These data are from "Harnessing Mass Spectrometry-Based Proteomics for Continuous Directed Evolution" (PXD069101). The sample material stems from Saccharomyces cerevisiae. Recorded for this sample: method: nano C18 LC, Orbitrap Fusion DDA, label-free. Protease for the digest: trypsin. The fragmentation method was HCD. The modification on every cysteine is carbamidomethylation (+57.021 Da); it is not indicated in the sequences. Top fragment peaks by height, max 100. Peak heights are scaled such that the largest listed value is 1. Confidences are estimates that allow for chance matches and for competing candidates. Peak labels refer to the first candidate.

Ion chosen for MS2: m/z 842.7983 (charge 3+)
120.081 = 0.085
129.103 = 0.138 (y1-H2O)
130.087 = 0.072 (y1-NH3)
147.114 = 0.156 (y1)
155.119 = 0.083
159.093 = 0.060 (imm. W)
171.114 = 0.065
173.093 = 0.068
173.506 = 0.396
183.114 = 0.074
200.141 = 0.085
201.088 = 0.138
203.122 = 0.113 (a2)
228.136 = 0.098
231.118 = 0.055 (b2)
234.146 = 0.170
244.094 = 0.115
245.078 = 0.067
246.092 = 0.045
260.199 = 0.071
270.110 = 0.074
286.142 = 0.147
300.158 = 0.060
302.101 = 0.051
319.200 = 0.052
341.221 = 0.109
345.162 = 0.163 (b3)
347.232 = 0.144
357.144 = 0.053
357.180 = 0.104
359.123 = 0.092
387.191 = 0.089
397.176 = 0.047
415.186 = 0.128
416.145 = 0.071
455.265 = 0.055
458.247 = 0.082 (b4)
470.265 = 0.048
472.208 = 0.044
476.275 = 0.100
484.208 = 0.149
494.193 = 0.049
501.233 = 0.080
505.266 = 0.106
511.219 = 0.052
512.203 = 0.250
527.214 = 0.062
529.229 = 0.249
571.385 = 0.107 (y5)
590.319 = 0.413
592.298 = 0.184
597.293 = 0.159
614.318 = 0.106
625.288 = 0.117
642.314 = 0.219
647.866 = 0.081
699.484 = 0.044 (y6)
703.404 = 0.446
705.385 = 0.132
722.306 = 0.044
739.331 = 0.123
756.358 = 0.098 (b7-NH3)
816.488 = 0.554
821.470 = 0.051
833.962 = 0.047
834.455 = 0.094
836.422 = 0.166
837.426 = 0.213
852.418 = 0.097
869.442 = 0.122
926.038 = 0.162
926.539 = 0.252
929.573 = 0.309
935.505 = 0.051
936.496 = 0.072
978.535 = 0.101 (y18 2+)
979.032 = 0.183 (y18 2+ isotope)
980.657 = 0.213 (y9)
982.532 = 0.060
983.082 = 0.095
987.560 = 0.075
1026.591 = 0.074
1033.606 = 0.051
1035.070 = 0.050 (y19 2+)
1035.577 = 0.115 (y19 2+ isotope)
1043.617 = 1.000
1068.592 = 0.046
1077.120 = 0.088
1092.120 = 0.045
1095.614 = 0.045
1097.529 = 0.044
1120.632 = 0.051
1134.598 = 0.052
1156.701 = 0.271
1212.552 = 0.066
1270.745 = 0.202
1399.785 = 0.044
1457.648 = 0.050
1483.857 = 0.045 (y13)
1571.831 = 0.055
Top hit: VMNLLSDAAQSETWPAIKPLLTK [0.90]
Chemical formula: C114H188N28O34S; Mass error: +6.6 ppm; Backbone bonds with an ion: 9 of 22; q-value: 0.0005; From protein: Ketol-acid reductoisomerase, mitochondrial (ILV5, P06168); Protein's organism: Saccharomyces cerevisiae; Observed mass: 2525.373 Da